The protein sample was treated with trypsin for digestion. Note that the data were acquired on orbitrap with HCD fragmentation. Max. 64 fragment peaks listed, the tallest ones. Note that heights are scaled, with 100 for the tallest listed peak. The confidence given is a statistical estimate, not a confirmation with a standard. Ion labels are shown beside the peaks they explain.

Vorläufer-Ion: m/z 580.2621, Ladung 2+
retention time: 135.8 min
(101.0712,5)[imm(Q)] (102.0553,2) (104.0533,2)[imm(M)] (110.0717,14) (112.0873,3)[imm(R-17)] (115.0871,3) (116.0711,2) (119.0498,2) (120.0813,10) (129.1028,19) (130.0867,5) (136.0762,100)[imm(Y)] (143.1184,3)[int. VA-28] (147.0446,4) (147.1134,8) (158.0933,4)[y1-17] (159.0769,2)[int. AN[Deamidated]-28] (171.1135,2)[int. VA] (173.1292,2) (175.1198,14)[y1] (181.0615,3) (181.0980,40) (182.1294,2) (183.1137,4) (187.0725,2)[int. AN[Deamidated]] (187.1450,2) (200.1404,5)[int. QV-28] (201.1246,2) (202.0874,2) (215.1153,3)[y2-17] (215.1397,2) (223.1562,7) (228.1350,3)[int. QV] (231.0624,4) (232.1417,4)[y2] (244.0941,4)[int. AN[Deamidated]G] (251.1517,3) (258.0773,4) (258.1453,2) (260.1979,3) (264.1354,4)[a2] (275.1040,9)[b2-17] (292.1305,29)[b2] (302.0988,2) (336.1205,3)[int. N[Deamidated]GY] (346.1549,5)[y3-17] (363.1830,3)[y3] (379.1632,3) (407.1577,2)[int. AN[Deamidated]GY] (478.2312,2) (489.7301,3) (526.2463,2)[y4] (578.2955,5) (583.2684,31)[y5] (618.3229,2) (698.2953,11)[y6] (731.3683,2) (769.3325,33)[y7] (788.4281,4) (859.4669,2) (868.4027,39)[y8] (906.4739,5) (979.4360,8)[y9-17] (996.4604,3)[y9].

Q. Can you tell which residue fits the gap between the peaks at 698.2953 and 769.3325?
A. The separation is 71.0372, consistent with alanine (A) at residue mass 71.0371.

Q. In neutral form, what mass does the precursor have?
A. Multiplying (m/z − 1.00728) by 2 gives a neutral mass of 1158.510 Da.

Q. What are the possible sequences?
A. YQVAN[Deamidated]GYMGR
Confidence: 0.99
Next best: none close

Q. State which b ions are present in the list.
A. b2.